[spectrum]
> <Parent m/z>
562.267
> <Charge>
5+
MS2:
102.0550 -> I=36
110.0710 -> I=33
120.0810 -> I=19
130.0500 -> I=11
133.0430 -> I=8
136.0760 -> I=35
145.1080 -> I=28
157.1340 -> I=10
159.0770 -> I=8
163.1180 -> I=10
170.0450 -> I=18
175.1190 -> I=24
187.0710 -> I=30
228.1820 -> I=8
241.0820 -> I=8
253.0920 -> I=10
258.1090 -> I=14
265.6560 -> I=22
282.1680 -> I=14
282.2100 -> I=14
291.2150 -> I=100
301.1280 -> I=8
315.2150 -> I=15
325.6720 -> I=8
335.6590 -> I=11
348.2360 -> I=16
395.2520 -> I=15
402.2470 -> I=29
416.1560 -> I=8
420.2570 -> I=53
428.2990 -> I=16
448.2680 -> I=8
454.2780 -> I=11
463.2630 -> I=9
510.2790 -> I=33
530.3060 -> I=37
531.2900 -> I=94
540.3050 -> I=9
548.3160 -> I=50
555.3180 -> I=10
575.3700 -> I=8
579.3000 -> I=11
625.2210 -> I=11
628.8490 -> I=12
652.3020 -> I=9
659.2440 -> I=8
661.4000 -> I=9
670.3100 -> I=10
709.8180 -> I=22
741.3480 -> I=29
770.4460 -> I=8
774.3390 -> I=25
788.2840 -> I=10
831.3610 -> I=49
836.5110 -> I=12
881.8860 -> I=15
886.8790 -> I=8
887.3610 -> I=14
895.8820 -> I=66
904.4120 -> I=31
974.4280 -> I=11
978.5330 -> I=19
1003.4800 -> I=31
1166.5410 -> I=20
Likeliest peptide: [+144.1021]-HIDC[+57.0215]AYVYHN[+0.9840]ENEVGEAIQEK[+144.1021]
ID confidence: very high, 98%
Formula: C116[13C]6H183N31[15N]2O41S
Monoisotopic mass: 2806.3112 Da
Backbone bonds with an ion: 17 of 20
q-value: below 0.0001
Protein match: Aldo-keto reductase family 1 member B7 (Akr1b7, P21300)
Position in protein: 42-62
Fragment assignments:
291.22	y1
531.29	y3-17
895.88	b13^2+
420.26	y2
548.32	y3
831.36	b12^2+
530.31	y3-18
102.06	imm(E)
136.08	imm(Y)
110.07	imm(H)
510.28	b3
1003.48	b7
904.41	b6
187.07	internal-GE
402.25	y2-18
741.35	b5
145.11	tag ion
774.34	b11^2+
265.66	y3-18^2+
709.82	b10^2+
1166.54	b8
395.25	b2
282.17	b1
887.36	b13-17^2+
258.11	internal-QE
335.66	b4^2+
253.09	internal-HN[+0.9840]
670.31	b4
661.40	y4
652.30	b9^2+
301.13	internal-YH
133.04	imm(C(cam))
886.88	b13-18^2+
159.08	internal-GE-28
416.16	internal-YHN[+0.9840]

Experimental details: Source organism: Mus musculus. Enzyme: trypsin. Acquired on Q Exactive.